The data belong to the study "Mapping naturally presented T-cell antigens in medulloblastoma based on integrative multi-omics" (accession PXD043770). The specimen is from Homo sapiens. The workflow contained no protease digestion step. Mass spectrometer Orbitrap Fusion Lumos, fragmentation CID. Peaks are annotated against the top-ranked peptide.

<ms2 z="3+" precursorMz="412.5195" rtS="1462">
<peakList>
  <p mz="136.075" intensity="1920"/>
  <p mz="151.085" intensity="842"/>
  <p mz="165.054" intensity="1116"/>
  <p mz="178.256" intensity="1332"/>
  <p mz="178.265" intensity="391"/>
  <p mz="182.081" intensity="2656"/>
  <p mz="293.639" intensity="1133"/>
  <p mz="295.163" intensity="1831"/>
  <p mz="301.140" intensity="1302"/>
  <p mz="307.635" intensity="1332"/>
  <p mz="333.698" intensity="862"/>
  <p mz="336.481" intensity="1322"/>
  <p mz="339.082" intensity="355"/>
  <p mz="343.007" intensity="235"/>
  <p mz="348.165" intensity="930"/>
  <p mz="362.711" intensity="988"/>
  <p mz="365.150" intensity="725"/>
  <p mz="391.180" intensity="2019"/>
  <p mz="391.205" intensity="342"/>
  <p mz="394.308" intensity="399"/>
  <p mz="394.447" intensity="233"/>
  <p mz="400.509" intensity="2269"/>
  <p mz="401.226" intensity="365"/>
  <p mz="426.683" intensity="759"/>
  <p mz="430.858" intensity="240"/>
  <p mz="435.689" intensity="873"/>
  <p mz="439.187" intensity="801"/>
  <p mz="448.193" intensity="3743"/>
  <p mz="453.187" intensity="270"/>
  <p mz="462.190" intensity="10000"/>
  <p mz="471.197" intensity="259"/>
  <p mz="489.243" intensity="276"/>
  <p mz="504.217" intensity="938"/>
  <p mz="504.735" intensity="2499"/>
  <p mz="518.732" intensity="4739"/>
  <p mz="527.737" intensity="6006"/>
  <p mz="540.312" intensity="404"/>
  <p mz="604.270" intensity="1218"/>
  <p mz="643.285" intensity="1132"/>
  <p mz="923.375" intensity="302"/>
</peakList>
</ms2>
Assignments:
136.075	immonium Y
182.081	y1
295.163	y2
307.635	b5-H2O^2
336.481	y8^3
348.165	b3-H2O
365.150	b6-H2O^2
426.683	y7-H2O^2
435.689	y7^2
462.190	b8-H2O^2
471.197	b8^2
489.243	y4
504.217	y8^2
518.732	b9-H2O^2
527.737	b9^2
604.270	y5
923.375	b8-H2O
Rank 1: EVHEHDGHLY
Confidence: 0.99
Theoretical neutral mass: 1234.5367 Da
Matched intensity: 61%
Bonds covered: 6 of 9
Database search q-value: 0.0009
Protein match: Adipocyte plasma membrane-associated protein (APMAP, Q9HDC9)
Residues: 390-399
Measured neutral mass: 1234.537 Da
Order taken from the database: E1-V2, E4-H5, G7-H8